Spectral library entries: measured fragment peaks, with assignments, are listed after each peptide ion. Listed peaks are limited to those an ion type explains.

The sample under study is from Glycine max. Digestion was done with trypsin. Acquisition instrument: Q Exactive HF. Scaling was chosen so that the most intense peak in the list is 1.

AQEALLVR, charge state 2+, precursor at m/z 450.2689
Peak: 86.097 / 1.00 (imm(L/I)), Peak: 700.434 / 0.93 (y6+), Peak: 72.082 / 0.83 (imm(V)), Peak: 200.103 / 0.80 (b2+), Peak: 183.076 / 0.76 (b2-NH3+)
Peak: 175.119 / 0.64 (y1+), Peak: 571.392 / 0.53 (y5+), Peak: 387.271 / 0.28 (y3+), Peak: 500.355 / 0.27 (y4+), Peak: 405.745 / 0.21 (y7-H2O++)
Peak: 274.187 / 0.20 (y2+), Peak: 314.170 / 0.16 (EAL internal), Peak: 84.045 / 0.16 (imm(E-H2O)), Peak: 811.464 / 0.15 (y7-NH3+), Peak: 329.145 / 0.12 (b3+)
Peak: 312.118 / 0.11 (b3-NH3+), Peak: 185.165 / 0.10 (LV-CO internal), Peak: 257.160 / 0.10 (y2-NH3+), Peak: 682.421 / 0.09 (y6-H2O+), Peak: 101.071 / 0.09 (imm(Q))
Peak: 172.107 / 0.09 (a2+), Peak: 370.248 / 0.08 (y3-NH3+), Peak: 102.055 / 0.07 (imm(E)), Peak: 213.160 / 0.06 (LV internal), Peak: 158.093 / 0.06 (y1-NH3+)
Peak: 185.128 / 0.06 (AL internal), Peak: 258.109 / 0.05 (QE internal), Peak: 157.133 / 0.05 (AL-CO internal), Peak: 298.213 / 0.05 (ALL internal)
Probability correct: 99%